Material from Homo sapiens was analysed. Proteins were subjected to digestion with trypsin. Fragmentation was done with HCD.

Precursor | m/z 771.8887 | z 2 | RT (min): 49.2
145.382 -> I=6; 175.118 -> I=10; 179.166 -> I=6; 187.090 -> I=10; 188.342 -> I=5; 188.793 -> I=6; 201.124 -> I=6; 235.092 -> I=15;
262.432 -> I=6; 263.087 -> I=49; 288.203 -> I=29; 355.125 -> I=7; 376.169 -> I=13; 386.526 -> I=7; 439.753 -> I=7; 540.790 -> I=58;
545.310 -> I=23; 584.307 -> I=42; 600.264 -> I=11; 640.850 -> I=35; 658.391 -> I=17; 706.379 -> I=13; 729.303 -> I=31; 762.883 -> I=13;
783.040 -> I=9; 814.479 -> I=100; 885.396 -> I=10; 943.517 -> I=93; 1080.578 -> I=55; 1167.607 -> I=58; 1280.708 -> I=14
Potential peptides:
* MMLSHEGVLQEIR, very high
Formula: C65H111N19O20S2 | Theoretical neutral mass: 1541.7694 Da | Share of listed intensity explained: 91% | Bonds covered: 10 of 12 | Protein: Coiled-coil domain-containing protein 158 (CCDC158, Q5M9N0) | Position in protein: 178-190 | Organism: Homo sapiens | Measured neutral mass: 1541.763 Da
What each peak is: y7 at 814.479 | y8 at 943.517 | y10 at 1167.607 | y9(2+) at 540.790 | y9 at 1080.578 | b2 at 263.087 | y10(2+) at 584.307 | y11(2+) at 640.850 | b6 at 729.303 | y2 at 288.203 | y4 at 545.310 | y5 at 658.391 | a2 at 235.092 | y11 at 1280.708 | precursor-18(2+) at 762.883 | y12(2+) at 706.379 | b3 at 376.169 | b5 at 600.264 | y1 at 175.118 | b8 at 885.396 | internal LS at 201.124